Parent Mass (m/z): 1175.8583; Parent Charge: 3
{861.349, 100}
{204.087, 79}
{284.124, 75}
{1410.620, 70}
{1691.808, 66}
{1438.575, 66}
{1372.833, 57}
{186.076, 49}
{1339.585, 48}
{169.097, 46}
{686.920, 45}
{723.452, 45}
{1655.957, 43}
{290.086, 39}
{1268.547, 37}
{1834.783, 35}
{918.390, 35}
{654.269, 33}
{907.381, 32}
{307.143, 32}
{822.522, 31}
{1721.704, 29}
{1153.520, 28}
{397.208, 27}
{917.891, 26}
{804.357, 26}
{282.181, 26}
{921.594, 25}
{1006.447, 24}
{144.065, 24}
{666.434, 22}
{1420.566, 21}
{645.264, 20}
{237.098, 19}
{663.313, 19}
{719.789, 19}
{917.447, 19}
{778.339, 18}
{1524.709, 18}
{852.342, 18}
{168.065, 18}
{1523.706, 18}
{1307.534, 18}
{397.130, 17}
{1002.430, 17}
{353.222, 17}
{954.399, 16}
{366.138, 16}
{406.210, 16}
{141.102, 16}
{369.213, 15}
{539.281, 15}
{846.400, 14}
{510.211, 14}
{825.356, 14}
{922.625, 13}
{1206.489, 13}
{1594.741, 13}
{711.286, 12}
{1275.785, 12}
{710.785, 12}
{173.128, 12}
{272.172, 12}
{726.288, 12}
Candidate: (fo)-AHC(cam)LSEVEHDTMPADLPAIAADFVEDQEVC(cam)K
Estimated confidence: 0.60
Neutral mass: 3524.553 Da
Fragment assignments: [(307.143, "y(2)"), (406.210, "y(3)"), (663.313, "y(5)"), (778.339, "y(6)"), (907.381, "y(7)"), (1006.447, "y(8)"), (1153.520, "y(9)"), (1268.547, "y(10)"), (1339.585, "y(11)"), (1410.620, "y(12)"), (1523.706, "y(13)"), (1594.741, "y(14)"), (1691.808, "y(15)"), (846.400, "y(15)^2"), (237.098, "b(2)"), (397.130, "b(3)"), (510.211, "b(4)"), (726.288, "b(6)"), (825.356, "b(7)"), (954.399, "b(8)"), (1206.489, "b(10)"), (1307.534, "b(11)"), (654.269, "b(11)^2"), (1438.575, "b(12)"), (719.789, "b(12)^2"), (1721.704, "b(15)"), (861.349, "b(15)^2"), (1834.783, "b(16)"), (917.891, "b(16)^2"), (645.264, "b(11)-18^2"), (1420.566, "b(12)-18"), (710.785, "b(12)-18^2"), (852.342, "b(15)-18^2"), (141.102, "internal-PA-28"), (169.097, "internal-PA"), (282.181, "internal-LPA"), (284.124, "internal-PAD"), (397.208, "internal-PADL"), (539.281, "internal-PAIAAD"), (711.286, "b(12)-18^2 iso1"), (918.390, "b(16)^2 iso1"), (1524.709, "y(13) iso1")]

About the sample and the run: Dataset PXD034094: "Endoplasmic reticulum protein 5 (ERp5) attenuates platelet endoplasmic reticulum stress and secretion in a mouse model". Sample origin: Mus musculus. Recorded for this sample: genotype: wild type; material: platelet releasate; treatment: thrombin 0.5 U/ml; time: 5 min; sex: male. Proteolytic enzyme: trypsin. Note that the data were acquired on Q Exactive HF with HCD fragmentation.